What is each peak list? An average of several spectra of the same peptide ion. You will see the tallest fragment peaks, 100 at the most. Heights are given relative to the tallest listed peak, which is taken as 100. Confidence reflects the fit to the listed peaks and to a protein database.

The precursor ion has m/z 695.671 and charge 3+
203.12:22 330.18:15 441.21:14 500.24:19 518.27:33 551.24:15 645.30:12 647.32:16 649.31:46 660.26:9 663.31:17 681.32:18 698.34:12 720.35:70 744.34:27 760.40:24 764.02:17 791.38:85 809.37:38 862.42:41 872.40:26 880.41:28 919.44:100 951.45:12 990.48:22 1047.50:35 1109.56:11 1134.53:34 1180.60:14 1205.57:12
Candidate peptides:
1. MVVSTYQAASGAGAAAMEELK - firm, 99%
Share of listed intensity explained: 73%
Backbone bonds with an ion: 12 of 20
Residues whose order the peaks leave open: M1-V3, S4-Y6, M17-K21
Fragment ions: 649.31 [y5] | 720.35 [y6] | 791.38 [y7] | 862.42 [y8] | 919.44 [y9] | 990.48 [y10] | 1047.50 [y11] | 1134.53 [y12] | 1205.57 [y13] | 330.18 [b3] | 681.32 [b6] | 809.37 [b7] | 880.41 [b8] | 951.45 [b9] | 500.24 [b5-18] | 663.31 [b6-18] | 203.12 [a2]

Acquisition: Material from Zea mays was analysed. Fragmentation mode: CID.